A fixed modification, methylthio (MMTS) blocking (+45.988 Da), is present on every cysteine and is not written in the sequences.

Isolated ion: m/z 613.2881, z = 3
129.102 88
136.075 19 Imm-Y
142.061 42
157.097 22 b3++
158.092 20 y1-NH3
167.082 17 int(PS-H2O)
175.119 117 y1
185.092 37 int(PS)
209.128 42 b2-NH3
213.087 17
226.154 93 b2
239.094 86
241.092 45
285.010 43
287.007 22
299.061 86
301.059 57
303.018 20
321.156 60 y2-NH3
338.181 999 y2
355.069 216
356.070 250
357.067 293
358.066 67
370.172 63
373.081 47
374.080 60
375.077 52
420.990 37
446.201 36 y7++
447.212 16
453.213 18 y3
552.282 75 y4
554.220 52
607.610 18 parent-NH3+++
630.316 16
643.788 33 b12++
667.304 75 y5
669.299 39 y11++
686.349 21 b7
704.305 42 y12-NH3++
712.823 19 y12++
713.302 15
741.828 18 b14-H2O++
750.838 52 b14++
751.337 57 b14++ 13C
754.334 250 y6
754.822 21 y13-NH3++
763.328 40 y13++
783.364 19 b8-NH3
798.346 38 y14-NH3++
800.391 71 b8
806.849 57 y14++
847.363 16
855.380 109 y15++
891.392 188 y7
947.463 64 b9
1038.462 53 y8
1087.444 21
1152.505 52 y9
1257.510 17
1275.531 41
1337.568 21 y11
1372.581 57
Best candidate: KPSTSGQNFHSDVDYR [0.99]
Modified residues: none
Molecular formula: C78H116N24O28
Calculated monoisotopic mass: 1836.8391 Da
Error: +1.8 ppm
Share of listed intensity explained: 61%
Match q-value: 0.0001
Measured neutral mass: 1836.842 Da
Order taken from the database: G6-Q7

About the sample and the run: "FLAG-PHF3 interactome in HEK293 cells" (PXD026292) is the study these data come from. The biological source of the sample is Homo sapiens. Sample conditions: strain: HEK293T; material: cells (anti-FLAG immunoprecipitate); time: 48 h after transfection; extract: glycine eluate, trypsin digest. Proteins were proteolysed with trypsin. Spectra from Q Exactive, fragmentation method HCD.